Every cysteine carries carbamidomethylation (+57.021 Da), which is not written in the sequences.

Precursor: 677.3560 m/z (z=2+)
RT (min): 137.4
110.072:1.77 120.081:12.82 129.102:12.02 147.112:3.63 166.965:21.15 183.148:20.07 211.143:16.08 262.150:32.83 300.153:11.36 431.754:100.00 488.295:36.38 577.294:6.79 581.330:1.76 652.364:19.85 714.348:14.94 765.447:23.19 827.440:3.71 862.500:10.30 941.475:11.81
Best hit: ADILNLHSLDSR
ID confidence: fairly confident
Modifications: none
Precursor mass error: -5.4 ppm
Intensity explained: 23%
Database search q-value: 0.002
Protein match: Cofactor of beta-methylthiolation of ribosomal protein S12 (ycaO, Q88GU7)
Measured neutral mass: 1352.697 Da
Fragment ions:
262.15: y2
714.35: y6
941.48: y8
300.15: b3
577.29: y5
827.44: y7
110.07: immonium H

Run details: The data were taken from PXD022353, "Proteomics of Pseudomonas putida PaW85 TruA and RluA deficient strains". The origin of the sample is Pseudomonas putida KT2440. The proteins underwent trypsin digestion. The instrument used was LTQ Orbitrap XL.